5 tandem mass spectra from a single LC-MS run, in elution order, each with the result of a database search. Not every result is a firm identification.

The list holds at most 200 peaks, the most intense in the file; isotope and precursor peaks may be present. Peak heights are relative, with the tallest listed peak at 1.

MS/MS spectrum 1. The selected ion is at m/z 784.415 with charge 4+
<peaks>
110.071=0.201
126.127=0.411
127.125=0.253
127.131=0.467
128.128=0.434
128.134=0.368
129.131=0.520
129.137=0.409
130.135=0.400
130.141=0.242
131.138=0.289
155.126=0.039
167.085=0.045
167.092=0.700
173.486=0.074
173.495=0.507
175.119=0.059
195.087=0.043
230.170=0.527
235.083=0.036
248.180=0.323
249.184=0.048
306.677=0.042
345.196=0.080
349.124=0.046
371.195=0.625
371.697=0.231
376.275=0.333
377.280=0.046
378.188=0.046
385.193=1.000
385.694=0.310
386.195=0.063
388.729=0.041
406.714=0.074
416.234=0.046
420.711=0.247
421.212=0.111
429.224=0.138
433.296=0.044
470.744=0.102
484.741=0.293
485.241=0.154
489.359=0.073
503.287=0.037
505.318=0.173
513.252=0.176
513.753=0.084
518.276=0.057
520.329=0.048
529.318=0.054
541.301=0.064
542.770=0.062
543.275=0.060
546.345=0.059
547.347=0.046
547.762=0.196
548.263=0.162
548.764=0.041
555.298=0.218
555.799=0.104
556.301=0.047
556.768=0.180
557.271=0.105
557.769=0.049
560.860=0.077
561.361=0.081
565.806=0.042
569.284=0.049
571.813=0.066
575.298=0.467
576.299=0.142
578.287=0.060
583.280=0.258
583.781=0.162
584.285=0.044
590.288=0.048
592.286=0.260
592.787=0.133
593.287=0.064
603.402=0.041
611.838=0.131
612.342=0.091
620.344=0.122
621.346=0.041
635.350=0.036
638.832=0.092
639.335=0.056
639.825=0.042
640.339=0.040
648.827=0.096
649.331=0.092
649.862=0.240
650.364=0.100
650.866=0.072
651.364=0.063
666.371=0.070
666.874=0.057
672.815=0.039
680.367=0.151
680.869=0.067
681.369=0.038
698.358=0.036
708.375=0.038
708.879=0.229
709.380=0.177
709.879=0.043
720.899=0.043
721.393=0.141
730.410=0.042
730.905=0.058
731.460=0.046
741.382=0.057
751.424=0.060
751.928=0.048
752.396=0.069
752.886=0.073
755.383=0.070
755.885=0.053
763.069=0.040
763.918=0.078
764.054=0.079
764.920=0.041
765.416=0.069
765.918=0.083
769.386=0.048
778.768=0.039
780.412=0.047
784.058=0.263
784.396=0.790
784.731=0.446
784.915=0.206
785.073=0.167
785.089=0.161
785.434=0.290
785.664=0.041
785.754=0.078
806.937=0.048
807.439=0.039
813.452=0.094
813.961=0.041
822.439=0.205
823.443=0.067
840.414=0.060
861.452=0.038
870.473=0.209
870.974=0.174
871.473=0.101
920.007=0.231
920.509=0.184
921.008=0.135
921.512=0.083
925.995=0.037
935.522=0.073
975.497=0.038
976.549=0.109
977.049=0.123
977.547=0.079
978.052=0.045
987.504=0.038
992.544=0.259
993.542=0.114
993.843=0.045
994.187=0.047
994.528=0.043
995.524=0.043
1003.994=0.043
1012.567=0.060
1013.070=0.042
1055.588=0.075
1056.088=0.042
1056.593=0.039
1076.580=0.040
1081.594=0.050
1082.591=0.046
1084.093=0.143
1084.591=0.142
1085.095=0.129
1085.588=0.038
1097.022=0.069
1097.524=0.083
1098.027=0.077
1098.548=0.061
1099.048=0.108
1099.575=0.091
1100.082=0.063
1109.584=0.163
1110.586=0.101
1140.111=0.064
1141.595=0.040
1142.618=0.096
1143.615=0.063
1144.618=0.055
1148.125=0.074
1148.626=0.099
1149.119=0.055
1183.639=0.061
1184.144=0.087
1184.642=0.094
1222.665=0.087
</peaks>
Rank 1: (tmt)-NSSGH(cam)AQGSAIVNVLDRPGPC(cam)QNLK(tmt)
Assignment confidence: good
Modifications: a TMT 6/10/11-plex tag on the N-terminus, carbamidomethylation on H5, carbamidomethylation on C21 and a TMT 6/10/11-plex tag on K25 | Monoisotopic mass: 3133.6457 Da | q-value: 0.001
Peaks accounted for:
y1 376.275
y2 489.359
y3 603.402
y4 731.460
y8 1142.618
y8^2 571.813
y9^2 649.862
y11^2 763.918
y12^2 813.452
y13^2 870.473
y14^2 920.007
y15^2 976.549
y17^2 1055.588
y18^2 1084.093
y19^2 1148.125
y20^2 1183.639
b3 518.276
b4 575.298
b5^2 385.193
b6 840.414
b6^2 420.711
b7^2 484.741
b8^2 513.252
b9^2 556.768
b10^2 592.286
b11^2 648.827
b12^2 698.358
b13^2 755.383
b15^2 861.452
b9-H2O^2 547.762
b10-H2O^2 583.280
b11-H2O^2 639.825
Imm-H 110.071
cleaved tag 230.170
reporter 126.127
reporter 127.125
reporter 127.131
reporter 128.128
reporter 128.134
reporter 129.131
reporter 129.137
reporter 130.135
reporter 130.141
reporter 131.138
y1 M+1 377.280
b5^2 M+1 385.694
b5^2 M+2 386.195
b6^2 M+1 421.212
b7^2 M+1 485.241
b8^2 M+1 513.753
b9-H2O^2 M+1 548.263
b9-H2O^2 M+2 548.764
b9^2 M+1 557.271
b9^2 M+2 557.769
b4 M+1 576.299
b10-H2O^2 M+1 583.781
b10-H2O^2 M+2 584.285
b10^2 M+1 592.787
b10^2 M+2 593.287
b11^2 M+1 649.331
y9^2 M+1 650.364
y9^2 M+2 650.866
y9^2 M+3 651.364
b13^2 M+1 755.885
y13^2 M+1 870.974
y13^2 M+2 871.473
y14^2 M+1 920.509
y14^2 M+2 921.008
y14^2 M+3 921.512
y15^2 M+1 977.049
y15^2 M+2 977.547
y15^2 M+3 978.052
y17^2 M+1 1056.088
y17^2 M+2 1056.593
y18^2 M+1 1084.591
y18^2 M+2 1085.095
y18^2 M+3 1085.588
y8 M+1 1143.615
y8 M+2 1144.618
y19^2 M+1 1148.626
y19^2 M+2 1149.119
y20^2 M+1 1184.144
y20^2 M+2 1184.642

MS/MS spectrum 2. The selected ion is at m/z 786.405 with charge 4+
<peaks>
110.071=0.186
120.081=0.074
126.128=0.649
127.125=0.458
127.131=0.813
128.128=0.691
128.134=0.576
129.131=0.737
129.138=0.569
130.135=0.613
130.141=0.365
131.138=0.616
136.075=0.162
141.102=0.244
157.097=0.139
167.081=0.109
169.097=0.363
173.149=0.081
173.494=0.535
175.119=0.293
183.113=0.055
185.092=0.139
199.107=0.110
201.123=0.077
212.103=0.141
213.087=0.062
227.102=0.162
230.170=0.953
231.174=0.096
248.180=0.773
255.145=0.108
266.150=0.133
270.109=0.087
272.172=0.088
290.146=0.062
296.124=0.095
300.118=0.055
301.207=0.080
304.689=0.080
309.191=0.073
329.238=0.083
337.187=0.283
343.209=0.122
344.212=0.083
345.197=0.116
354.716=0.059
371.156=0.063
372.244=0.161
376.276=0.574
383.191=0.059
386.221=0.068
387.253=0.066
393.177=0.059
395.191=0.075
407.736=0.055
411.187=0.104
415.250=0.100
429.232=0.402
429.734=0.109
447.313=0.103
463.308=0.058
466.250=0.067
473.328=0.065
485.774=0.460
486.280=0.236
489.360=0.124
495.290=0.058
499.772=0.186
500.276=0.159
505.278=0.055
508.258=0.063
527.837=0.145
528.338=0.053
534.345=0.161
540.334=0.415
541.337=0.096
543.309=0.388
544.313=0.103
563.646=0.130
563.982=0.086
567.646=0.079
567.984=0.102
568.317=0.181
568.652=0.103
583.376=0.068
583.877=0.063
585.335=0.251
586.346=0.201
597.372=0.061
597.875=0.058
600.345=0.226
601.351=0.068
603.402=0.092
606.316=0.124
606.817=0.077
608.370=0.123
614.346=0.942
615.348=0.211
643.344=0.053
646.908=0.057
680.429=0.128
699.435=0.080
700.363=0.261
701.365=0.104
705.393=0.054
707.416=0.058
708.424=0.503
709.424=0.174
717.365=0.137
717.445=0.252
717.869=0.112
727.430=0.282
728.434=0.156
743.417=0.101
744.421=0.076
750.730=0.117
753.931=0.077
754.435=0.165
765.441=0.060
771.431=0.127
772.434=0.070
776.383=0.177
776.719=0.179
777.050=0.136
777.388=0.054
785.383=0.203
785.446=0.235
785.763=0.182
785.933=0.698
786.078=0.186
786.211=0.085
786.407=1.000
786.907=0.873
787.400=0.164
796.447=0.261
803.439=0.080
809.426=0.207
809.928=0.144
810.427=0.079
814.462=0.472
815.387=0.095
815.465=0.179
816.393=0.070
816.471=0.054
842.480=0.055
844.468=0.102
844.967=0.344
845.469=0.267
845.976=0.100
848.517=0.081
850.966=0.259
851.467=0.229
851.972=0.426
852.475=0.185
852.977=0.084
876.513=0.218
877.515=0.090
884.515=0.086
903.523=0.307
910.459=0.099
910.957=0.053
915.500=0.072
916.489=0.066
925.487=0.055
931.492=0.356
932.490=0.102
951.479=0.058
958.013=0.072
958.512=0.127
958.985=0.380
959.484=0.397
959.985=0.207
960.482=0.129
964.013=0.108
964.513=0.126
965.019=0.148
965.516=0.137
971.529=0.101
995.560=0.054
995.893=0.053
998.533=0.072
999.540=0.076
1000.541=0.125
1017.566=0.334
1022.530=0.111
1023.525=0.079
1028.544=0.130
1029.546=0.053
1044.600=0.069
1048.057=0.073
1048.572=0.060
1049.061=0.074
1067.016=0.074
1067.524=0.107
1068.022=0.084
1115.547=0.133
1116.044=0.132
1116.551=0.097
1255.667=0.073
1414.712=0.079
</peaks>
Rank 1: (tmt)-NAAGAISPPSEPSDAITC(cam)K(tmt)DDIEAPR via the M+2 peak
Assignment confidence: firm
Modifications: a TMT 6/10/11-plex tag on the N-terminus, carbamidomethylation on C18 and a TMT 6/10/11-plex tag on K19 | Monoisotopic mass: 3139.5861 Da | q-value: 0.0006
Peaks accounted for:
y1 175.119
y2 272.172
y3 343.209
y5 585.335
y6 700.363
y7 815.387
y10^2 717.365
y12^2 809.426
y14^2 910.459
y15^2 958.985
y17^2 1067.016
y18^2 1115.547
y19^3 776.383
b2 415.250
b4 543.309
b5 614.346
b6 727.430
b7 814.462
y2-NH3 255.145
b7-H2O 796.447
a2 387.253
a5 586.346
a6 699.435
internal PSD 300.118
internal PSDA 371.156
internal PPSE 411.187
cleaved tag 230.170
reporter 126.128
reporter 127.125
reporter 127.131
reporter 128.128
reporter 128.134
reporter 129.131
reporter 129.138
reporter 130.135
reporter 130.141
reporter 131.138
cleaved tag M+1 231.174
b4 M+1 544.313
b5 M+1 615.348
y6 M+1 701.365
y10^2 M+1 717.869
b6 M+1 728.434
y19^3 M+1 776.719
y19^3 M+2 777.050
y19^3 M+3 777.388
y12^2 M+1 809.928
y12^2 M+2 810.427
b7 M+1 815.465
y7 M+1 816.393
b7 M+2 816.471
y14^2 M+1 910.957
y15^2 M+1 959.484
y15^2 M+2 959.985
y15^2 M+3 960.482
y17^2 M+1 1067.524
y17^2 M+2 1068.022
y18^2 M+1 1116.044
y18^2 M+2 1116.551

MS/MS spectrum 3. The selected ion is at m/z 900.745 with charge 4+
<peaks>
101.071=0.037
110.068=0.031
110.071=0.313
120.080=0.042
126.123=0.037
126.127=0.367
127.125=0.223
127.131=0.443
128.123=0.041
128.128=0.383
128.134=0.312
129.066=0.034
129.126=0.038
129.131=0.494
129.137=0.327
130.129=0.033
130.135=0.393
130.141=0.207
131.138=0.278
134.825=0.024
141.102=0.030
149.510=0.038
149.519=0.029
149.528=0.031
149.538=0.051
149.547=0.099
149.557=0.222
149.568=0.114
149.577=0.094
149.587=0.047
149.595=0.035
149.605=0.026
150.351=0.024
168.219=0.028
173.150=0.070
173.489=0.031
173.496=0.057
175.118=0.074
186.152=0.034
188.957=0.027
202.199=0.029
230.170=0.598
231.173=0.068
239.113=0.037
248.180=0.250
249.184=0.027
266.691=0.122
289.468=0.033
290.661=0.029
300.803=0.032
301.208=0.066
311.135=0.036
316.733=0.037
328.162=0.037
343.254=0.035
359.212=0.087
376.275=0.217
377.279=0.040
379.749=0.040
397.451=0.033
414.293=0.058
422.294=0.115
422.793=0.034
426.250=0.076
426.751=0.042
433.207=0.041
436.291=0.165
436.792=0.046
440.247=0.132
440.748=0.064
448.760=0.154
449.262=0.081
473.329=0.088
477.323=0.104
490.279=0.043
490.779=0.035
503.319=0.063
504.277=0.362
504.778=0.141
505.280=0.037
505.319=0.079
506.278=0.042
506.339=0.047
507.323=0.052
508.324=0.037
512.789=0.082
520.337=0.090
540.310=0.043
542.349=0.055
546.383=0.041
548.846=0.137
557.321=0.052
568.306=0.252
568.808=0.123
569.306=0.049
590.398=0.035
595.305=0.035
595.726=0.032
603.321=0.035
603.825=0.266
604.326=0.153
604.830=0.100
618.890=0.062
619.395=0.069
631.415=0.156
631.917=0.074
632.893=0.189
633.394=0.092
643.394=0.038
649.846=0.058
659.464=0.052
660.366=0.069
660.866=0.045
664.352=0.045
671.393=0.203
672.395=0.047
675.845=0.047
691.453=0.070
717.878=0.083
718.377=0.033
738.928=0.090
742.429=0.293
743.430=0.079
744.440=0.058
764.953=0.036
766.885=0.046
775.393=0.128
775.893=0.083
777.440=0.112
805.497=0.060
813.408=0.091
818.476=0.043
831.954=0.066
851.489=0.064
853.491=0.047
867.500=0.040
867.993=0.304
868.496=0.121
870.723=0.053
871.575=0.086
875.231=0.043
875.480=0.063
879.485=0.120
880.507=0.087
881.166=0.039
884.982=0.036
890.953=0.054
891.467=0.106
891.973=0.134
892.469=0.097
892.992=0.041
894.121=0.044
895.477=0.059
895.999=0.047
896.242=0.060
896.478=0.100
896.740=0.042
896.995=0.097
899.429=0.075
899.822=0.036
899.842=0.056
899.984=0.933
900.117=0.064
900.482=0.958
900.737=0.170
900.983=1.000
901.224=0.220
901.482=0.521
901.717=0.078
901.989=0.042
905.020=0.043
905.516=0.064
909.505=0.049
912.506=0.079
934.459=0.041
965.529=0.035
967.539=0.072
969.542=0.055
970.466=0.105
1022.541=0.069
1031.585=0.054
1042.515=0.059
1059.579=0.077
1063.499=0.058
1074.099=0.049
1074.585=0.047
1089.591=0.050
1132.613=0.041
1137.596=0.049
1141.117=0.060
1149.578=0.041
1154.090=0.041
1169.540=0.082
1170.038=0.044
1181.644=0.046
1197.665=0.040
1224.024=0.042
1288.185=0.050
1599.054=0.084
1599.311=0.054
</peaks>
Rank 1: (tmt)-ALQEAHQQALGDLQAEEDRVSALAK(tmt)AK(tmt) + a sodium ion in place of a proton (+21.982 Da) (site open)
Assignment confidence: tentative
Peaks accounted for:
y1 376.275
y18^2 1197.665
b1 301.208
b2 414.293
b3 542.349
b4 671.393
b5 742.429
b6 879.485
b6^2 440.247
b7^2 504.277
b8^2 568.306
b9^2 603.825
b10^2 660.366
b17^2 1042.515
y17-NH3^2 1132.613
a4 643.394
a6 851.489
precursor-H2O^4 896.242
internal QQA 328.162
Imm-Q 101.071
Imm-H 110.071
cleaved tag 230.170
reporter 126.123
reporter 126.127
reporter 127.125
reporter 127.131
reporter 128.123
reporter 128.128
reporter 128.134
reporter 129.126
reporter 129.131
reporter 129.137
reporter 130.129
reporter 130.135
reporter 130.141
reporter 131.138
cleaved tag M+1 231.173
y1 M+1 377.279
b6^2 M+1 440.748
b7^2 M+1 504.778
b7^2 M+2 505.280
b8^2 M+1 568.808
b8^2 M+2 569.306
b9^2 M+1 604.326
b9^2 M+2 604.830
b10^2 M+1 660.866
b4 M+1 672.395
b5 M+1 743.430
b5 M+2 744.440

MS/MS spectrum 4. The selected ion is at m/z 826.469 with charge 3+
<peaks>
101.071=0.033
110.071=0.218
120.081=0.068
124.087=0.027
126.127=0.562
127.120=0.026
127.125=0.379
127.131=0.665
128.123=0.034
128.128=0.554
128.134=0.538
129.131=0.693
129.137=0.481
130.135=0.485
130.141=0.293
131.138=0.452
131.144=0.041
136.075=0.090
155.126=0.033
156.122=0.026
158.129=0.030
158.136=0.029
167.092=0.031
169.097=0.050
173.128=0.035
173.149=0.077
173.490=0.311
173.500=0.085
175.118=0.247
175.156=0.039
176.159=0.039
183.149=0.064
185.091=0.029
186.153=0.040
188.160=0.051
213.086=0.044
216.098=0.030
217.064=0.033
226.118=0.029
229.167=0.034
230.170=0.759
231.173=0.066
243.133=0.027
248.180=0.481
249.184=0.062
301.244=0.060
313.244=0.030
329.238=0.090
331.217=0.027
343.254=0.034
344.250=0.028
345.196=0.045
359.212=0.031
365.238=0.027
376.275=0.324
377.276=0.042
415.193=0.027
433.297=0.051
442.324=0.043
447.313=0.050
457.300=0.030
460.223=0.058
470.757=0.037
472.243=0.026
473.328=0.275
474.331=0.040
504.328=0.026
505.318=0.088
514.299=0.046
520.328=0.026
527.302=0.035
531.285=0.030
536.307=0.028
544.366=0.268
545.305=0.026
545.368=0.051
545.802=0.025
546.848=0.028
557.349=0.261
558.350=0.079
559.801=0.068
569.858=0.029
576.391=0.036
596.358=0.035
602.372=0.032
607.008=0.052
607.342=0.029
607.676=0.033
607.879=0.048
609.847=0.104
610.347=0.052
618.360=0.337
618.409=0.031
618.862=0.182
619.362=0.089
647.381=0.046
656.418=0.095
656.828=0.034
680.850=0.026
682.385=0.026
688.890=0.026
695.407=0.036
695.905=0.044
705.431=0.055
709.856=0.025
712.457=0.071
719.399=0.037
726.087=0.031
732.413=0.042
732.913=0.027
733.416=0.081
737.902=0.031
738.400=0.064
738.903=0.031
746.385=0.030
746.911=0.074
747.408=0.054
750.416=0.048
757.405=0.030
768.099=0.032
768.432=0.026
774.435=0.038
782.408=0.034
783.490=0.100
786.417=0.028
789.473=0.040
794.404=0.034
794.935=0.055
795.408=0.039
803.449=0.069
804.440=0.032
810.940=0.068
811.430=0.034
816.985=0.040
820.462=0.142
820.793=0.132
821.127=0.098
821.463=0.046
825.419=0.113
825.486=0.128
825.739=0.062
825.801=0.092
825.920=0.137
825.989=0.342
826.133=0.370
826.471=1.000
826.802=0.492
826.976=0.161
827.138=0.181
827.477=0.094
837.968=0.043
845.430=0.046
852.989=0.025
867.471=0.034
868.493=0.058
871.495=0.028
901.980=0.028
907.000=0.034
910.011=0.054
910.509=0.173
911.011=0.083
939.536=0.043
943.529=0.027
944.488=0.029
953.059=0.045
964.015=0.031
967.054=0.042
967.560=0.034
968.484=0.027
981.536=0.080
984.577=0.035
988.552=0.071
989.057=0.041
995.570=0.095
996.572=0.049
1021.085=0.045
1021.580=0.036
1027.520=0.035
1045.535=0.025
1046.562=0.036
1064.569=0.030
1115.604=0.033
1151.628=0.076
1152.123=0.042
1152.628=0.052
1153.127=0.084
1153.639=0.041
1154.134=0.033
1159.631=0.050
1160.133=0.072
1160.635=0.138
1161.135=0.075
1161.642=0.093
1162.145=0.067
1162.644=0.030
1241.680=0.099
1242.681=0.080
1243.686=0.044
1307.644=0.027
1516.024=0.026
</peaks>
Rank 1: (tmt)-RDYK(tmt)VDQEIVNIIQER via the M+1 peak
Assignment confidence: tentative
Peaks accounted for:
y1 175.118
y4 545.305
y7 871.495
y8 984.577
y10 1241.680
y14^2 988.552
b6^2 618.360
b7^2 682.385
b8^2 746.911
b9^2 803.449
b10^2 852.989
b11^2 910.011
b15^2 1151.628
y3-NH3 415.193
b6-NH3^2 609.847
b8-H2O^2 737.902
b8-NH3^2 738.400
b9-NH3^2 794.935
precursor-NH3^3 820.462
precursor^3 826.133
Imm-Q 101.071
Imm-Y 136.075
cleaved tag 230.170
reporter 126.127
reporter 127.120
reporter 127.125
reporter 127.131
reporter 128.123
reporter 128.128
reporter 128.134
reporter 129.131
reporter 129.137
reporter 130.135
reporter 130.141
reporter 131.138
reporter 131.144
cleaved tag M+1 231.173
b6-NH3^2 M+1 610.347
b6^2 M+1 618.862
b6^2 M+2 619.362
b8-NH3^2 M+1 738.903
b8^2 M+1 747.408
precursor-NH3^3 M+1 820.793
precursor-NH3^3 M+2 821.127
precursor-NH3^3 M+3 821.463
precursor^3 M+1 826.471
precursor^3 M+2 826.802
precursor^3 M+3 827.138
b11^2 M+1 910.509
b11^2 M+2 911.011
y14^2 M+1 989.057
b15^2 M+1 1152.123
b15^2 M+2 1152.628
b15^2 M+3 1153.127
y10 M+1 1242.681
y10 M+2 1243.686

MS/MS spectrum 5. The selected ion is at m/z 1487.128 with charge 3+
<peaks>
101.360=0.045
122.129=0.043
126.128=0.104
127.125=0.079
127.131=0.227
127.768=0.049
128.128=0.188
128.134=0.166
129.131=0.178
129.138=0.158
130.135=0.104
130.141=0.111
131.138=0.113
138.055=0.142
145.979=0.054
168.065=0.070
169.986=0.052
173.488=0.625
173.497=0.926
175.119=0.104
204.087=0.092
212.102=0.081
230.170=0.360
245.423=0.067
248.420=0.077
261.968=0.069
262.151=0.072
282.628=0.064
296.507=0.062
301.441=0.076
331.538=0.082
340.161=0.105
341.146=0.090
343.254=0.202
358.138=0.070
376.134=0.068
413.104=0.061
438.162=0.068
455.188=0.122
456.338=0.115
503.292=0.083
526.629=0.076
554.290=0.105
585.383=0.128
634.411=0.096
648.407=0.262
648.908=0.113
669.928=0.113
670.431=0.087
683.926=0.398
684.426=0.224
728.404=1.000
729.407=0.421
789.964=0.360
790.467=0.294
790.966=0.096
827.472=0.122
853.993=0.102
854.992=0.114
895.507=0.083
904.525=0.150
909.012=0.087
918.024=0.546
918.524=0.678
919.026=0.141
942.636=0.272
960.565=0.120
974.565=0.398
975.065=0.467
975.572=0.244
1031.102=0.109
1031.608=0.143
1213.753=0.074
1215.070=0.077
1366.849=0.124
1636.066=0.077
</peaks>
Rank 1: (tmt)-LIEK(tmt)PQQAPDQQLLPNQDLSSTVEGAGGQEVPGAGALSR via the M+2 peak
Assignment confidence: good
Modifications: a TMT 6/10/11-plex tag on the N-terminus and a TMT 6/10/11-plex tag on K4 | Monoisotopic mass: 4456.3604 Da | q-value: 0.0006
Peaks accounted for:
y1 175.119
y2 262.151
y5 503.292
y8 728.404
y9 827.472
b1 343.254
b2 456.338
b3 585.383
b4 942.636
b7^2 648.407
b8 1366.849
b8^2 683.926
b10^2 789.964
b11^2 853.993
b12^2 918.024
b13^2 974.565
b14^2 1031.102
b12-H2O^2 909.012
internal PN 212.102
internal PNQ 340.161
internal PDQ 341.146
internal PNQD 455.188
cleaved tag 230.170
reporter 126.128
reporter 127.125
reporter 127.131
reporter 128.128
reporter 128.134
reporter 129.131
reporter 129.138
reporter 130.135
reporter 130.141
reporter 131.138
b7^2 M+1 648.908
b8^2 M+1 684.426
y8 M+1 729.407
b10^2 M+1 790.467
b10^2 M+2 790.966
b12^2 M+1 918.524
b12^2 M+2 919.026
b13^2 M+1 975.065
b13^2 M+2 975.572
b14^2 M+1 1031.608

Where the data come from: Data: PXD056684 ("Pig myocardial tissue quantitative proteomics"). The analysed material came from Sus scrofa domesticus. The sample: strain: Large White; material: myocardial tissue. The digestion used trypsin. Instrument and fragmentation method: Orbitrap Fusion, HCD.